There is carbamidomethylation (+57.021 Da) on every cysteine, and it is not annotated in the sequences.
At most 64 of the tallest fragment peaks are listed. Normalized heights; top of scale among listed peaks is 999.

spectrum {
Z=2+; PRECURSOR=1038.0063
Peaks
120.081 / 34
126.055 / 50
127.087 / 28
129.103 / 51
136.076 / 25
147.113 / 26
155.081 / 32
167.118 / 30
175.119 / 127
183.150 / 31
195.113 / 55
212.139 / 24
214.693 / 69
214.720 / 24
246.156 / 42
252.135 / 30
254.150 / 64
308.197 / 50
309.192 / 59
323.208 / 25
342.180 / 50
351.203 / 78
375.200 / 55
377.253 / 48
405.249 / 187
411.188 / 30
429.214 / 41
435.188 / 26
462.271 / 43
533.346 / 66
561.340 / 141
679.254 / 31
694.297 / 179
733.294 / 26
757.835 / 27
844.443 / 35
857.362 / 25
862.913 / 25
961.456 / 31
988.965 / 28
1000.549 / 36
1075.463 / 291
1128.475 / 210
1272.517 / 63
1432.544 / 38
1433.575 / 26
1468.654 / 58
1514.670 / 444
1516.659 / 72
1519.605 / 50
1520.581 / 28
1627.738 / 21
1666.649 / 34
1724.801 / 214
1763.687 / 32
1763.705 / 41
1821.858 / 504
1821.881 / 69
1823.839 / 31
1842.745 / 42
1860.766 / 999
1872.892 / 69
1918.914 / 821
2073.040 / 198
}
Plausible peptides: {"VGPPPLPS(fo)GGLPGTENSDEAR": "doubtful"}
Assignments: 1918.914 -> y19; 1821.858 -> y18; 1514.670 -> y15; 1075.463 -> y10; 1724.801 -> y17; 405.249 -> internal PPPL; 561.340 -> b6; 175.119 -> y1; 351.203 -> b4; 533.346 -> a6; 254.150 -> b3; 375.200 -> y3; 195.113 -> internal PP; 129.103 -> a2; 308.197 -> internal PPL; 246.156 -> y2; 1000.549 -> b11; 155.081 -> internal GP; 167.118 -> internal PP-CO; 252.135 -> internal GPP; 127.087 -> internal GP-CO; 757.835 -> y15(2+); 323.208 -> a4; 862.913 -> y17(2+)

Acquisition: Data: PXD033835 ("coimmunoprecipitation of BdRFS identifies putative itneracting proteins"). In terms of species, the sample is from Brachypodium distachyon. Experimental condition: material: leaf; health: healthy; extract: co-immunoprecipitation eluate, in-gel trypsin digest. Digestion: trypsin. Instrument used: Q Exactive HF. Fragment peaks have been charge-reduced to 1+ wherever their charge could be determined.